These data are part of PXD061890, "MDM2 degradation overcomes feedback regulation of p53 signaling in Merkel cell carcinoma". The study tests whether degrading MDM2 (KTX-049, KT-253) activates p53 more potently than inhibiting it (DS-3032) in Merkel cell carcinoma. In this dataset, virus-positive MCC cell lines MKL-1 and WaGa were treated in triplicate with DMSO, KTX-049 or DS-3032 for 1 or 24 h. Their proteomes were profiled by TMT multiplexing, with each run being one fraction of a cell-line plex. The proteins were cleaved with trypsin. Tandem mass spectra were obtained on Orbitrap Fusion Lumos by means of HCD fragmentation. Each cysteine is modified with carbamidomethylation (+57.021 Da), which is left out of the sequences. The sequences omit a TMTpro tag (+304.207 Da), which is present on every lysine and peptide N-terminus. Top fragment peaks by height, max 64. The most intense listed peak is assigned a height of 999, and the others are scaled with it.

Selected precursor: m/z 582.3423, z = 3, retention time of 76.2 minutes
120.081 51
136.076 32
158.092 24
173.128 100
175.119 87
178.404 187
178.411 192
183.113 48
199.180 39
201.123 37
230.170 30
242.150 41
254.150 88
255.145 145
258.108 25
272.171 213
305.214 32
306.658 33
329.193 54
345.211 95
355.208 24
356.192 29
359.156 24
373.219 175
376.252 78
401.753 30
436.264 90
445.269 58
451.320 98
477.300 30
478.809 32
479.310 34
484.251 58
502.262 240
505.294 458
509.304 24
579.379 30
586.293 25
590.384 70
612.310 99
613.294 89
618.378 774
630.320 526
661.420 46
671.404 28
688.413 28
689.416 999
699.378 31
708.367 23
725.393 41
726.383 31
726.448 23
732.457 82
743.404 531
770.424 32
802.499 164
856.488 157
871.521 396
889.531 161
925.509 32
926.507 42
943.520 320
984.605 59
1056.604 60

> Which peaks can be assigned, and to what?
| m/z | ion |
|---|---|
| 175.12 | y1 +R |
| 272.17 | y2 +P |
| 373.22 | y3 +T |
| 502.26 | y4 +E |
| 630.32 | y5 +Q |
| 743.40 | y6 +L |
| 856.49 | y7 +L |
| 943.52 | y8 +S |
| 1056.60 | y9 +L |
| 376.25 | b1 +A |
| 505.29 | b2 +E |
| 618.38 | b3 +L |
| 689.42 | b4 +A |
| 802.50 | b5 +L |
| 889.53 | b6 +S |
| 158.09 | y1-NH3 |
| 255.15 | y2-NH3 |
| 355.21 | y3-H2O |
| 356.19 | y3-NH3 |
| 484.25 | y4-H2O |
| 612.31 | y5-H2O |
| 613.29 | y5-NH3 |
| 306.66 | y5-H2O++ |
| 725.39 | y6-H2O |
| 726.38 | y6-NH3 |
| 925.51 | y8-H2O |
| 671.40 | b4-H2O |
| 871.52 | b6-H2O |
| 984.61 | b7-H2O |
| 477.30 | a2 |
| 590.38 | a3 |
| 661.42 | a4 |
| 173.13 | internal LS-CO |
| 183.11 | internal LS-H2O |
| 201.12 | internal LS |
| 242.15 | internal LQ |
| 258.11 | internal QE |
| 359.16 | internal QET |
| 305.21 | whole tag |

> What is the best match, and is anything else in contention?
AELALSLLQETPR
ID confidence: 0.99
Other possibilities: none found

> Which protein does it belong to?
E3 ubiquitin-protein ligase RNF31 (RNF31, Q96EP0), residues 659 to 671.

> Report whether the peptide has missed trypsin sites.
Missed sites: 0.

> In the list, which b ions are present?
b1, b2, b3, b4, b5 and b6.